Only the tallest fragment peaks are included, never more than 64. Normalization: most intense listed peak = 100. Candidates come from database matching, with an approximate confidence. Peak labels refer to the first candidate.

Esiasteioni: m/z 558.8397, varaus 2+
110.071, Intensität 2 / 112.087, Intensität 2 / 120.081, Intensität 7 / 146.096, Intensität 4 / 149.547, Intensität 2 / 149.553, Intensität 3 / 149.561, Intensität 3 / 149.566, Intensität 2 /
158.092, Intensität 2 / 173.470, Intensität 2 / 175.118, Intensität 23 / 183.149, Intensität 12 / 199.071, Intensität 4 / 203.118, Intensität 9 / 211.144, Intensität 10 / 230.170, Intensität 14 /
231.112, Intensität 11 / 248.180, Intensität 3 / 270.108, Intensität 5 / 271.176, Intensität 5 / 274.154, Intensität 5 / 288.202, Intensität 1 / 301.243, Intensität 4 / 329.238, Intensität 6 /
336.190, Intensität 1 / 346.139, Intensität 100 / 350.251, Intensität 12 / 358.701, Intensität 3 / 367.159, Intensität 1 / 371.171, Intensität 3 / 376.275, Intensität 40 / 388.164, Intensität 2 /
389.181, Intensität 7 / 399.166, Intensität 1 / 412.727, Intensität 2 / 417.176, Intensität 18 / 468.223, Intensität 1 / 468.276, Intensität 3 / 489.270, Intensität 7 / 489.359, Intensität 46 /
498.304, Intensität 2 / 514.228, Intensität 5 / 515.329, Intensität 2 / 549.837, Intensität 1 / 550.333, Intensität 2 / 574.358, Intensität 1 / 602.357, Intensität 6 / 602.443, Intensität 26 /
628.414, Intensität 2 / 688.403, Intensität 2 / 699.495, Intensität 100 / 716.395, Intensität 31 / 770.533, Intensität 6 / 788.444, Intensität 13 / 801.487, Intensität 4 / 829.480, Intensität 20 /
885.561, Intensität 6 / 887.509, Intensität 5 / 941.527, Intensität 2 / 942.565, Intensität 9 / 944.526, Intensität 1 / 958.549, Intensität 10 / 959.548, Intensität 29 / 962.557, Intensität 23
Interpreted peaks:
y1 +R: 175.118
y2 +L: 288.202
y4 +NI: 515.329
y5 +L: 628.414
y6 +C(+57.02): 788.444
b1 +(+229.16)-V: 329.238
b2 +C(+57.02): 489.270
b3 +L: 602.357
b4 +N: 716.395
b5 +I: 829.480
b6 +L: 942.565
y1-NH3: 158.092
y2-NH3: 271.176
y4-NH3: 498.304
a1: 301.243
a3: 574.358
a4: 688.403
a5: 801.487
precursor-H2O^2+: 549.837
precursor-NH3^2+: 550.333
immonium R-NH3: 112.087
intact tag: 230.170
Possible identities:
#1 (+229.16)-VC(+57.02)LNILR | 99%
Modified residues: a TMT 6/10/11-plex tag on the N-terminus and carbamidomethylation on C2
Chemical formula: C46[13C]4H90N13[15N]O12S
Calculated mass: 1115.6688 Da
Matched intensity: 23%
Cleavages seen: 6 of 6
Protein match: NEDD8-conjugating enzyme UBC12 (CTHT_0051670, G0SDG2)
Residues: 108-114
Measured neutral mass: 1115.665 Da

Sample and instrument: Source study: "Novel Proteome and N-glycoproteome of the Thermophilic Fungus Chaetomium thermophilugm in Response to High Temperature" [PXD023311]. Derived from Thermochaetoides thermophila. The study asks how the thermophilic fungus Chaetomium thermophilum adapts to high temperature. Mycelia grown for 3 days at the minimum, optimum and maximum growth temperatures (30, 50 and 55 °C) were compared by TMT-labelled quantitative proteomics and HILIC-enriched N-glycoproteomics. Enzyme: trypsin. Run on Q Exactive Plus, fragmented with HCD.